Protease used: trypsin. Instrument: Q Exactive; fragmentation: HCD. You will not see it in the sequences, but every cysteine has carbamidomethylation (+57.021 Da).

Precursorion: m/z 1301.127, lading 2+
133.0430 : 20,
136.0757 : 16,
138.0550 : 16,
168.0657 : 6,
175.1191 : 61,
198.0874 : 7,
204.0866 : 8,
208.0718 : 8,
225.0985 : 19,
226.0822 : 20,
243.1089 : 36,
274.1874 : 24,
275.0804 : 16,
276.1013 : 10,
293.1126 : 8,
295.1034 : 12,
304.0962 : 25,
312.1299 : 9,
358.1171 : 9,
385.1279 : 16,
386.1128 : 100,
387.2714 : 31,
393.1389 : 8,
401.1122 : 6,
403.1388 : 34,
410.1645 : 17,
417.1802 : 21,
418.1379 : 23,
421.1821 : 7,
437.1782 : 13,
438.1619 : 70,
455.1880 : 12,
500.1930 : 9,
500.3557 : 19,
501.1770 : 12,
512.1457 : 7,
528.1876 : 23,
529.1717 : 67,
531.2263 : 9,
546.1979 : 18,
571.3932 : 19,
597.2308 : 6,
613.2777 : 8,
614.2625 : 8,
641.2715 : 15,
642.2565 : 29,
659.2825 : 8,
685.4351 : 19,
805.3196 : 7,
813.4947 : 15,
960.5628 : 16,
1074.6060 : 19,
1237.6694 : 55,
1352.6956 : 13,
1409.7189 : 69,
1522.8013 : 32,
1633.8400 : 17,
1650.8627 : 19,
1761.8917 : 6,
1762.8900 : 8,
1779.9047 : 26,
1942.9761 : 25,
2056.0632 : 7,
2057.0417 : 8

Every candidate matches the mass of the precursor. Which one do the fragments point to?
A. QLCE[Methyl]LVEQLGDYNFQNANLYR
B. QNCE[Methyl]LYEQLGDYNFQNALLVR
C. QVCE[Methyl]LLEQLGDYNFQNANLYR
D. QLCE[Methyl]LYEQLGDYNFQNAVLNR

Result: B, QNCE[Methyl]LYEQLGDYNFQNALLVR. The counts of b and y ions that match are 2 for A, 21 for B, 2 for C and 2 for D.

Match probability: 90%
Peak identities: [(175.1191, "y1"), (274.1874, "y2"), (387.2714, "y3"), (500.3557, "y4"), (571.3932, "y5"), (685.4351, "y6"), (813.4947, "y7"), (960.5628, "y8"), (1074.6060, "y9"), (1237.6694, "y10"), (1352.6956, "y11"), (1409.7189, "y12"), (1522.8013, "y13"), (1650.8627, "y14"), (1779.9047, "y15"), (1942.9761, "y16"), (2056.0632, "y17"), (243.1089, "b2"), (403.1388, "b3"), (546.1979, "b4"), (659.2825, "b5"), (1633.8400, "y14-NH3"), (1761.8917, "y15-H2O"), (1762.8900, "y15-NH3"), (225.0985, "b2-H2O"), (226.0822, "b2-NH3"), (385.1279, "b3-H2O"), (386.1128, "b3-NH3"), (528.1876, "b4-H2O"), (529.1717, "b4-NH3"), (641.2715, "b5-H2O"), (642.2565, "b5-NH3"), (805.3196, "b6-NH3"), (275.0804, "int NC"), (276.1013, "int CE[Methyl]-CO"), (293.1126, "int YE"), (304.0962, "int CE[Methyl]"), (393.1389, "int DYN"), (417.1802, "int CE[Methyl]L"), (418.1379, "int NCE[Methyl]"), (531.2263, "int NCE[Methyl]L"), (133.0430, "immonium C(cam)"), (136.0757, "immonium Y")]